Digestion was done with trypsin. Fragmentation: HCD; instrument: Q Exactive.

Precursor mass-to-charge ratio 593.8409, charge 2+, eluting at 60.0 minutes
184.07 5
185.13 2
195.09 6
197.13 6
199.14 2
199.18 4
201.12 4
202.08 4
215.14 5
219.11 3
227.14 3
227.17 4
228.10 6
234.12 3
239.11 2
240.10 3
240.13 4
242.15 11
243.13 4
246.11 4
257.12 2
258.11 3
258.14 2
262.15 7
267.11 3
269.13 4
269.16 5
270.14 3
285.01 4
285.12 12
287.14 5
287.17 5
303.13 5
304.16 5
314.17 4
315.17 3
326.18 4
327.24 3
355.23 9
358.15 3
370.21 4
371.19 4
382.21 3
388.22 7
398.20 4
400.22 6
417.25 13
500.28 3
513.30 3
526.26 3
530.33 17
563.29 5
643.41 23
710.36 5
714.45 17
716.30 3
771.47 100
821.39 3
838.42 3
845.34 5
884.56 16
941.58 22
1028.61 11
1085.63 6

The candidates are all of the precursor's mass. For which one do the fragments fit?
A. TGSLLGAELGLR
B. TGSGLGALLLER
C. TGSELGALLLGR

Option: B; peptide: TGSGLGALLLER. Matched b and y ion counts: 4 for A, 12 for B and 4 for C.

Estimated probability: 0.99
Peak labels: y7 at 771.47; y5 at 643.41; y9 at 941.58; y6 at 714.45; y4 at 530.33; y8 at 884.56; y3 at 417.25; b4-18 at 285.12; y10 at 1028.61; internal LGA at 242.15; internal LGAL at 355.23; y3-17 at 400.22; y11 at 1085.63; b3-18 at 228.10; y2 at 304.16; internal GSG-18 at 184.07; internal LE-28 at 215.14; b4 at 303.13; internal LL at 227.17; internal SGL-18 at 240.13; b3 at 246.11; internal GSG at 202.08; internal LE at 243.13; internal LL-28 at 199.18; b5-18 at 398.20; y4-17 at 513.30; internal GSGL at 315.17; b7-18 at 526.26; internal AL at 185.13; internal SGL at 258.14